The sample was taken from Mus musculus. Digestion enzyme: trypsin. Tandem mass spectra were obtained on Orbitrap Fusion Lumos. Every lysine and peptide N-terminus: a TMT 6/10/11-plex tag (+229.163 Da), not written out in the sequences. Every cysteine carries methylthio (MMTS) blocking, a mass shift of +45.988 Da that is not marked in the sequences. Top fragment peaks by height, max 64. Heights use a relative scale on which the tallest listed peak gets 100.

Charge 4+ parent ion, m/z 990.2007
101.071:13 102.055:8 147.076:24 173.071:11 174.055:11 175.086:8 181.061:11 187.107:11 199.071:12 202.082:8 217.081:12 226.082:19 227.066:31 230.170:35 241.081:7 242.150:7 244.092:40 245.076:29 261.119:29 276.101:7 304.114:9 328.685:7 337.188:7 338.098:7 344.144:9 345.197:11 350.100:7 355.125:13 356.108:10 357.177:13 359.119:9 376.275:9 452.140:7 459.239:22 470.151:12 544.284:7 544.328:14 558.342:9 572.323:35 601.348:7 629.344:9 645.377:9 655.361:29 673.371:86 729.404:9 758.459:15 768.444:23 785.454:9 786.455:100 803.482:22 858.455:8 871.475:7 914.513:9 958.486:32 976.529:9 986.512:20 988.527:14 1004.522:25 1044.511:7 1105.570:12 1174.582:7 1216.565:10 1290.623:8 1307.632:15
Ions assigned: 147.076 (y1) | 261.119 (y2) | 345.197 (b1) | 459.239 (b2) | 572.323 (b3) | 673.371 (b4) | 786.455 (b5) | 1004.522 (b6) | 1105.570 (b7) | 1307.632 (b9) | 244.092 (y2-NH3) | 655.361 (b4-H2O) | 768.444 (b5-H2O) | 986.512 (b6-H2O) | 1174.582 (b8-H2O) | 544.328 (a3) | 645.377 (a4) | 758.459 (a5) | 976.529 (a6) | 217.081 (internal-ED-CO) | 227.066 (internal-ED-H2O) | 242.150 (internal-LQ) | 245.076 (internal-ED) | 276.101 (internal-M(+15.99)Q) | 304.114 (internal-TSD) | 344.144 (internal-DVE) | 350.100 (internal-SDM(+15.99)) | 357.177 (internal-LQD) | 359.119 (internal-DEN) | 558.342 (internal-KEA) | 601.348 (internal-NKE) | 729.404 (internal-EQNK) | 101.071 (immonium Q) | 102.055 (immonium E) | 230.170 (tag ion)
Plausible peptides: {"DNLTLW(+31.99)TSDM(+15.99)QGDGEEQNKEALQDVEDENQ": "low, 40%"}